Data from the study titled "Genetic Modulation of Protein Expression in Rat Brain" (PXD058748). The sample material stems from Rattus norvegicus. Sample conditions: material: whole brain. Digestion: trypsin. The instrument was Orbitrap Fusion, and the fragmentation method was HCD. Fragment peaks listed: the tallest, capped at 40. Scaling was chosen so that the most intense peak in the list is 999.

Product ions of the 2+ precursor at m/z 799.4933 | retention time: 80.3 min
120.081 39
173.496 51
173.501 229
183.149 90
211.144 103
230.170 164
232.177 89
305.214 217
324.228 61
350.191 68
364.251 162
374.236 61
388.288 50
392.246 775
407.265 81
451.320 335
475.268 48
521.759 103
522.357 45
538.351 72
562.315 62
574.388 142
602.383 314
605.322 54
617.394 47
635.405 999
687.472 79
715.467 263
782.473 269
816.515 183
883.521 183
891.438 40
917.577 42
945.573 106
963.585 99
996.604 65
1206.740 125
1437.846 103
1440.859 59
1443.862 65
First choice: [TMTpro]-SPLLTFPSK[TMTpro]
Certainty: almost certain, 99%
Lower-ranked matches: none close
Modifications: a TMTpro tag on the N-terminus and a TMTpro tag on K9 | Mass error: -1.0 ppm | Share of listed intensity explained: 77% | Backbone bonds with an ion: 7 of 8 | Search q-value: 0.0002 | Neutral mass: 1596.972 Da | Residues the ladder does not order: P2-L3
Assigned peaks:
120.081 39 "immonium F"
173.496 51 "?"
173.501 229 "?"
183.149 90 "int. PL-CO"
211.144 103 "int. PL"
230.170 164 "?"
232.177 89 "?"
305.214 217 "intact tag"
324.228 61 "int. PLL"
350.191 68 "?"
364.251 162 "a1"
374.236 61 "?"
388.288 50 "?"
392.246 775 "b1"
407.265 81 "?"
451.320 335 "y1"
475.268 48 "?"
521.759 103 "?"
522.357 45 "?"
538.351 72 "y2"
562.315 62 "?"
574.388 142 "a3"
602.383 314 "b3"
605.322 54 "?"
617.394 47 "y3-H2O"
635.405 999 "y3"
687.472 79 "a4"
715.467 263 "b4"
782.473 269 "y4"
816.515 183 "b5"
883.521 183 "y5"
891.438 40 "?"
917.577 42 "?"
945.573 106 "b6-H2O"
963.585 99 "b6"
996.604 65 "y6"
1206.740 125 "y8"
1437.846 103 "?"
1440.859 59 "?"
1443.862 65 "?"